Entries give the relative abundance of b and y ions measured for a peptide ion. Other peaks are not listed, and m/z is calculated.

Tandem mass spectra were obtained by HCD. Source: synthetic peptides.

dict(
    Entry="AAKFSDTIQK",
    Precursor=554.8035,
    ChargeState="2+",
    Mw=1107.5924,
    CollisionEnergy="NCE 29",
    ions=[(143.081, 5, "b2"), (147.113, 23, "y1"), (271.176, 12, "b3"), (275.171, 16, "y2"), (418.245, 20, "b4"), (483.766, 79, "y8²⁺"), (489.303, 17, "y4"), (604.330, 5, "y5"), (620.304, 12, "b6"), (691.362, 47, "y6"), (721.352, 6, "b7"), (834.436, 7, "b8"), (838.430, 100, "y7"), (962.494, 7, "b9"), (966.525, 18, "y8")]
)

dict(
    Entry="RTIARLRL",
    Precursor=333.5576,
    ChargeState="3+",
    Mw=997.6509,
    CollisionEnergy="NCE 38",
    ions=[(132.102, 9, "y1"), (186.124, 12, "b3²⁺"), (258.156, 80, "b2"), (288.203, 100, "y2"), (299.693, 50, "b5²⁺"), (314.716, 50, "y5²⁺"), (356.235, 36, "b6²⁺"), (371.240, 68, "b3"), (401.287, 43, "y3"), (421.782, 24, "y7²⁺"), (442.277, 64, "b4"), (628.425, 7, "y5"), (711.462, 7, "b6")]
)

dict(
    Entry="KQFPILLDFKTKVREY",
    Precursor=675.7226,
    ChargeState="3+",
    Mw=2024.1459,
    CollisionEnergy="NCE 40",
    ions=[(182.081, 21, "y1"), (257.161, 18, "b2"), (404.229, 21, "b3"), (462.269, 8, "y7²⁺"), (467.225, 21, "y3"), (501.282, 5, "b4"), (535.803, 15, "y8²⁺"), (566.293, 28, "y4"), (593.317, 8, "y9²⁺"), (614.366, 13, "b5"), (649.859, 10, "y10²⁺"), (694.388, 38, "y5"), (706.401, 18, "y11²⁺"), (727.450, 8, "b6"), (762.943, 5, "y12²⁺"), (795.436, 100, "y6"), (811.469, 15, "y13²⁺"), (885.003, 3, "y14²⁺"), (923.531, 33, "y7"), (955.561, 3, "b8"), (1070.599, 62, "y8"), (1185.626, 51, "y9"), (1298.710, 38, "y10"), (1411.794, 31, "y11"), (1524.878, 10, "y12"), (1621.931, 8, "y13")]
)

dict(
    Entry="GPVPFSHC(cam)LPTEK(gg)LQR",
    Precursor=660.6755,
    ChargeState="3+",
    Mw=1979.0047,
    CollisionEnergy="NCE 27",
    ions=[(155.081, 41, "b2"), (175.119, 7, "y1"), (254.150, 17, "b3"), (303.178, 3, "y2"), (351.203, 2, "b4"), (416.262, 4, "y3"), (493.275, 9, "y7²⁺"), (498.242, 1, "b9²⁺"), (658.399, 10, "y4"), (698.362, 5, "y10²⁺"), (741.878, 8, "y11²⁺"), (815.412, 4, "y12²⁺"), (863.938, 100, "y13²⁺"), (888.490, 4, "y6"), (913.473, 7, "y14²⁺"), (985.543, 23, "y7"), (995.477, 6, "b9"), (1098.627, 5, "y8"), (1258.657, 3, "y9")]
)

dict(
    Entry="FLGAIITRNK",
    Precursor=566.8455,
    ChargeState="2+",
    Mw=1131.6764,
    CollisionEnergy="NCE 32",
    ions=[(147.113, 12, "y1"), (261.156, 24, "y2"), (316.198, 1, "y5²⁺"), (318.181, 23, "b3"), (372.740, 4, "y6²⁺"), (389.218, 16, "b4"), (408.259, 3, "y7²⁺"), (417.257, 1, "y3"), (436.771, 23, "b8²⁺"), (493.311, 12, "y9²⁺"), (502.302, 5, "b5"), (518.305, 17, "y4"), (615.386, 3, "b6"), (631.389, 42, "y5"), (744.473, 36, "y6"), (815.510, 11, "y7"), (872.531, 100, "y8"), (986.578, 3, "b9")]
)

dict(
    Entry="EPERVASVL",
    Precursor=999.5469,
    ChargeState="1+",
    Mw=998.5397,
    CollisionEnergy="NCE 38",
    ions=[(227.103, 13, "b2"), (512.246, 23, "b4"), (611.315, 5, "b5"), (644.409, 32, "y6"), (682.352, 4, "b6"), (769.384, 11, "b7"), (868.452, 30, "b8"), (870.504, 100, "y8")]
)

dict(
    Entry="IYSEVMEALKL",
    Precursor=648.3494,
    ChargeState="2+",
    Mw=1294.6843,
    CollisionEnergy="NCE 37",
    ions=[(132.102, 14, "y1"), (260.197, 100, "y2"), (277.155, 56, "b2"), (364.187, 17, "b3"), (373.281, 23, "y3"), (444.318, 34, "y4"), (493.229, 5, "b4"), (573.361, 28, "y5"), (704.401, 32, "y6"), (803.470, 27, "y7"), (932.512, 16, "y8"), (1019.544, 72, "y9"), (1164.597, 9, "b10"), (1182.608, 25, "y10")]
)

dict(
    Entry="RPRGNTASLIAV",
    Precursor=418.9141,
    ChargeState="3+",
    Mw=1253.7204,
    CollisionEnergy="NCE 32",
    ions=[(118.086, 29, "y1"), (189.123, 23, "y2"), (341.691, 2, "b6²⁺"), (377.209, 6, "b7²⁺"), (420.725, 70, "b8²⁺"), (477.267, 100, "b9²⁺"), (533.809, 41, "b10²⁺"), (569.328, 11, "b11²⁺"), (753.411, 1, "b7"), (840.443, 4, "b8"), (953.528, 15, "b9")]
)

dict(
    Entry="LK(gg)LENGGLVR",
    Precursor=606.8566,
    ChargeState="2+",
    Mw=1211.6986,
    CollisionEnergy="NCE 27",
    ions=[(175.119, 5, "y1"), (274.187, 2, "y2"), (356.229, 22, "b2"), (444.293, 2, "y4"), (469.313, 8, "b3"), (501.314, 7, "y5"), (550.315, 30, "y9²⁺"), (598.356, 14, "b4"), (615.357, 13, "y6"), (712.399, 2, "b5"), (744.400, 31, "y7"), (857.484, 100, "y8"), (939.526, 2, "b8"), (1038.594, 3, "b9"), (1099.622, 2, "y9")]
)

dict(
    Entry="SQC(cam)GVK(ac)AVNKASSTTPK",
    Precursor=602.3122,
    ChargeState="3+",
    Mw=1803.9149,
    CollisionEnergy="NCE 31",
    ions=[(147.113, 3, "y1"), (216.098, 39, "b2"), (244.166, 28, "y2"), (345.213, 3, "y3"), (376.129, 3, "b3"), (410.232, 2, "y8²⁺"), (467.254, 6, "y9²⁺"), (552.306, 8, "y11²⁺"), (593.306, 4, "b11²⁺"), (620.325, 7, "y6"), (637.359, 26, "y12²⁺"), (686.893, 11, "y13²⁺"), (691.362, 9, "y7"), (715.404, 37, "y14²⁺"), (795.419, 100, "y15²⁺"), (819.457, 2, "y8"), (933.500, 11, "y9"), (1032.568, 7, "y10"), (1103.605, 10, "y11"), (1273.711, 3, "y12")]
)

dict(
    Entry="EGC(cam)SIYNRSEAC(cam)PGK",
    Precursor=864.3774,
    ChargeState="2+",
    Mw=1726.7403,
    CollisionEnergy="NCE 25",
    ions=[(147.113, 6, "y1"), (204.134, 3, "y2"), (301.187, 100, "y3"), (347.102, 6, "b3"), (461.218, 18, "y4"), (532.255, 13, "y5"), (547.218, 3, "b5"), (591.272, 3, "y10²⁺"), (748.329, 4, "y7"), (791.325, 4, "b14²⁺"), (799.856, 13, "y14²⁺"), (904.431, 7, "y8"), (1018.473, 7, "y9"), (1181.537, 13, "y10"), (1196.500, 20, "b10"), (1267.537, 18, "b11"), (1381.653, 6, "y12"), (1427.568, 78, "b12"), (1581.642, 6, "b14")]
)

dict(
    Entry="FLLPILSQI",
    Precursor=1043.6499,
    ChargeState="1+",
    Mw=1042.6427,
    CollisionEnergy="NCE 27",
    ions=[(260.160, 8, "y2"), (261.160, 19, "b2"), (347.193, 7, "y3"), (374.244, 14, "b3"), (460.277, 10, "y4"), (471.297, 27, "b4"), (584.381, 43, "b5"), (670.413, 100, "y6"), (697.465, 28, "b6"), (783.497, 21, "y7"), (784.497, 8, "b7"), (912.555, 13, "b8")]
)

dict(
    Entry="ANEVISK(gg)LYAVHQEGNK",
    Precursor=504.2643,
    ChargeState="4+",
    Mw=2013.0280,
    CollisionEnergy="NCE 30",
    ions=[(147.113, 13, "y1"), (186.087, 35, "b2"), (261.156, 7, "y2"), (271.140, 9, "y7³⁺"), (315.130, 34, "b3"), (318.177, 10, "y3"), (349.174, 1, "y9³⁺"), (356.672, 21, "y6²⁺"), (406.206, 16, "y7²⁺"), (414.198, 17, "b4"), (441.725, 37, "y8²⁺"), (447.220, 10, "y4"), (467.581, 11, "y11³⁺"), (496.592, 37, "y12³⁺"), (523.257, 100, "y9²⁺"), (527.282, 4, "b5"), (534.286, 41, "y13³⁺"), (567.309, 12, "y14³⁺"), (575.278, 16, "y5"), (579.799, 64, "y10²⁺"), (585.300, 6, "b15³⁺"), (610.323, 5, "y15³⁺"), (614.314, 3, "b6"), (648.338, 3, "y16³⁺"), (700.868, 19, "y11²⁺"), (712.337, 35, "y6"), (744.384, 75, "y12²⁺"), (800.926, 33, "y13²⁺"), (811.406, 13, "y7"), (850.460, 10, "y14²⁺"), (856.452, 3, "b7"), (882.443, 20, "y8"), (1045.506, 12, "y9"), (1158.590, 8, "y10")]
)